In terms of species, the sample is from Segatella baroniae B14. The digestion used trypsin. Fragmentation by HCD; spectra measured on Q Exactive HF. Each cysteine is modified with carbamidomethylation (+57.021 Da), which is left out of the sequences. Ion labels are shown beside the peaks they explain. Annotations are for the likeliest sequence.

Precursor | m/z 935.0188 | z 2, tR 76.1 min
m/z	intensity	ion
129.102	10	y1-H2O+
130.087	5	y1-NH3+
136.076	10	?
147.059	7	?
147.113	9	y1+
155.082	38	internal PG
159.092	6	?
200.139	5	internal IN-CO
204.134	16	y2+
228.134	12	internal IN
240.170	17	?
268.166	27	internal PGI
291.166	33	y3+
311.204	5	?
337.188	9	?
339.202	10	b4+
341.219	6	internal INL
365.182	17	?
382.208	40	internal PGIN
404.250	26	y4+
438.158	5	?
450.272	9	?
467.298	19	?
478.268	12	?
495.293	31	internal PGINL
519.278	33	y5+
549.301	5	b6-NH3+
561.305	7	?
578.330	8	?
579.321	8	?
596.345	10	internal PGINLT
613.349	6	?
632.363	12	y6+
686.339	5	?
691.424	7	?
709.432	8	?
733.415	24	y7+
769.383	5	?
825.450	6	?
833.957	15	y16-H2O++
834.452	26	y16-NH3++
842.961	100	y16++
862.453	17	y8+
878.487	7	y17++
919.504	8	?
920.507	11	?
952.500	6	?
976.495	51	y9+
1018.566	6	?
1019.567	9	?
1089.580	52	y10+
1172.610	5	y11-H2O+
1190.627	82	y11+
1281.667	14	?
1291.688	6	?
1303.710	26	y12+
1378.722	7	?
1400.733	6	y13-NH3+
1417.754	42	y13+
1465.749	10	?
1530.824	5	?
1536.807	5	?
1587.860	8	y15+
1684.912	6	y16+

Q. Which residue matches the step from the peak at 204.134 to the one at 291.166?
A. A residue mass of 87.032, that of serine (S), matches the observed gap of 87.032.

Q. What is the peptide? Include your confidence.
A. LAPGINLTLNETIDLSGK - 99%

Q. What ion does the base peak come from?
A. For m/z 842.961, the assignment is y16++: the last 16 residues (PGINLTLNETIDLSGK), charge 2+.

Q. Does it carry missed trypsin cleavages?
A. Count: 0.